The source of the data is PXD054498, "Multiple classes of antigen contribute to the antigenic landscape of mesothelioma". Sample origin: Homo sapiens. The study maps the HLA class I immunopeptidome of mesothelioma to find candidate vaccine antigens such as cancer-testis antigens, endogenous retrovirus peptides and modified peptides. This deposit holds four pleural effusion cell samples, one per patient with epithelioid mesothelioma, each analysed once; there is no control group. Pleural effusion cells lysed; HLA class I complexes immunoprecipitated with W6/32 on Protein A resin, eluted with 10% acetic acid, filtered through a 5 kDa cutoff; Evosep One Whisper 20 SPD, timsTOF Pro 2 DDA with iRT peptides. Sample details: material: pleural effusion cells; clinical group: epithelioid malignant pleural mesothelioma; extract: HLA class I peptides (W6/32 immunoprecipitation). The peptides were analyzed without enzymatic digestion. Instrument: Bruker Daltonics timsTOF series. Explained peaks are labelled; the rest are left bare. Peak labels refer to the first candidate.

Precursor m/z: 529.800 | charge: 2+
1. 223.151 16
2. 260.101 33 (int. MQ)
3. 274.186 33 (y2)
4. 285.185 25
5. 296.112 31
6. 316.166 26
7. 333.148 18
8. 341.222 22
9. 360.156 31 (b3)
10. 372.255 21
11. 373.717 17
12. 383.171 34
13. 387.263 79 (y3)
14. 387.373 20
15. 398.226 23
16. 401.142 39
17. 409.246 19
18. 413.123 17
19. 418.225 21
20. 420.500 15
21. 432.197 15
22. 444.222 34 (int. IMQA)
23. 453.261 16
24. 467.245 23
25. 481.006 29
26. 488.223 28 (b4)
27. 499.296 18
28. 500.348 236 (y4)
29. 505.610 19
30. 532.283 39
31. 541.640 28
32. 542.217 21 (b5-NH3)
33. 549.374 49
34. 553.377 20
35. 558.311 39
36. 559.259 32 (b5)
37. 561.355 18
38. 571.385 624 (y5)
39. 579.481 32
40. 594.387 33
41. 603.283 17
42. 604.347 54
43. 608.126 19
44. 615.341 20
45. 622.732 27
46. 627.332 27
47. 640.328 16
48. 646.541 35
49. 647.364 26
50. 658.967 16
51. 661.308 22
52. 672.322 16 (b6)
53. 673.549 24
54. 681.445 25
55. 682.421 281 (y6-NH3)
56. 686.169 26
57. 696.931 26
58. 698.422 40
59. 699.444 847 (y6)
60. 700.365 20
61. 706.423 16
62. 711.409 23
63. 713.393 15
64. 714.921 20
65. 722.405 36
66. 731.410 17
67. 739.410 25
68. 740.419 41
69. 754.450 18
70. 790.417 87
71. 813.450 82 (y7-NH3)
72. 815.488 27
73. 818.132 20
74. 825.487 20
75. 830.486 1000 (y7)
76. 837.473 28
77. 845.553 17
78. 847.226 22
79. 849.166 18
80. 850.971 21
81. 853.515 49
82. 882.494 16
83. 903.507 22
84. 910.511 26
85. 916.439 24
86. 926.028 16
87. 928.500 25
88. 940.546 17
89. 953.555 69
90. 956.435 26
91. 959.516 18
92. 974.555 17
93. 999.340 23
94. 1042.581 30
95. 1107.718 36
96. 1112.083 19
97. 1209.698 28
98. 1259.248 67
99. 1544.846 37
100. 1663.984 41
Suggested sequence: DIMQALLVR (near certain, 99%)
Theoretical neutral mass: 1057.5954 Da; Matched intensity: 60%; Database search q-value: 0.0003; Measured neutral mass: 1057.585 Da; Stretches of unproven order: D1-I2, V8-R9